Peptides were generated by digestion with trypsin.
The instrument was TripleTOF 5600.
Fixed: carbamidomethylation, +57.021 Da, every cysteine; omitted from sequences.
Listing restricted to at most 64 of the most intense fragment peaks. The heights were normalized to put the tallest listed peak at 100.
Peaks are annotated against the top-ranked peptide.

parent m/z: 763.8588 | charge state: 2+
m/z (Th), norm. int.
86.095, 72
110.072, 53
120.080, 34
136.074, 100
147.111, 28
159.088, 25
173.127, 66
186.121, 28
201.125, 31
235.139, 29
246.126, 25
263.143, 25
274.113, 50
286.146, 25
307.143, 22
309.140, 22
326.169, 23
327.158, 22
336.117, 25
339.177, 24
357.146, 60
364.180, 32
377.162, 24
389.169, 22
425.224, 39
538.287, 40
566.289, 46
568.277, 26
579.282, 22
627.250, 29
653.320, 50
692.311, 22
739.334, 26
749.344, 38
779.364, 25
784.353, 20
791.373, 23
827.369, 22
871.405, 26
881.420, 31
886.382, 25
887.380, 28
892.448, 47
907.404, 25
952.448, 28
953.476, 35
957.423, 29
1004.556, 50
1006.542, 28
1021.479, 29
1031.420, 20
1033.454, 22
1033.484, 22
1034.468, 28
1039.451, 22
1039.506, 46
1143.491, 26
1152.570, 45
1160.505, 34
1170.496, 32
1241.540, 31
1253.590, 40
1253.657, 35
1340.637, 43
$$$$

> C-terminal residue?
It is lysine (K).

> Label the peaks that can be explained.
86.095: imm L/I, 120.080: imm F, 147.111: y1, 159.088: imm W, 246.126: a2, 274.113: b2, 568.277: y10-NH3^2, 653.320: y5, 881.420: y7, 952.448: y8, 1021.479: y9-H2O, 1039.506: y9, 1152.570: y10, 1340.637: y12

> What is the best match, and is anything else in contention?
WSTLSADIEETFK
ID confidence: fairly confident, 90%

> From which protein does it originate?
Conserved oligomeric Golgi complex subunit 7 (COG7, P83436), residues 131 to 143.

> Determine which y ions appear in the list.
y1, y5, y7, y8, y9, y10 and y12.

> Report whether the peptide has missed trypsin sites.
No, none.